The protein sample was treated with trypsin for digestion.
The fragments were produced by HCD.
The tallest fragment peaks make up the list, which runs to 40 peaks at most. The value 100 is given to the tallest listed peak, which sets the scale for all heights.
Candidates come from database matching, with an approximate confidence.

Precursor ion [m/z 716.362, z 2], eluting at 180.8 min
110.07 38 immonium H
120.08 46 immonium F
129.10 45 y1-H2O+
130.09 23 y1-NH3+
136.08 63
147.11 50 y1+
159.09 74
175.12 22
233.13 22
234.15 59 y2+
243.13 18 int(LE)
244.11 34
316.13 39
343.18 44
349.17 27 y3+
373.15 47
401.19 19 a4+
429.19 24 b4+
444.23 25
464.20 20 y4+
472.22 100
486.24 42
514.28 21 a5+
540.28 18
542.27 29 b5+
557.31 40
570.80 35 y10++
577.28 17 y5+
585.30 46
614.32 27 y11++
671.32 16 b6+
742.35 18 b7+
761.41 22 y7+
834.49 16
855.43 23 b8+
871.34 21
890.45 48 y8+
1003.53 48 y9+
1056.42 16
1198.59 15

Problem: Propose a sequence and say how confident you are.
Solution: GFSHLEALLDDSK
Assignment confidence: almost certain

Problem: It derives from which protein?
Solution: Ubiquitin thioesterase OTUB1 (OTUB1, Q96FW1), residues 97 to 109.

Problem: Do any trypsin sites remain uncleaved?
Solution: No.

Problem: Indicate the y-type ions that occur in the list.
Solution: y1, y2, y3, y4, y5, y7, y8, y9, y10 and y11.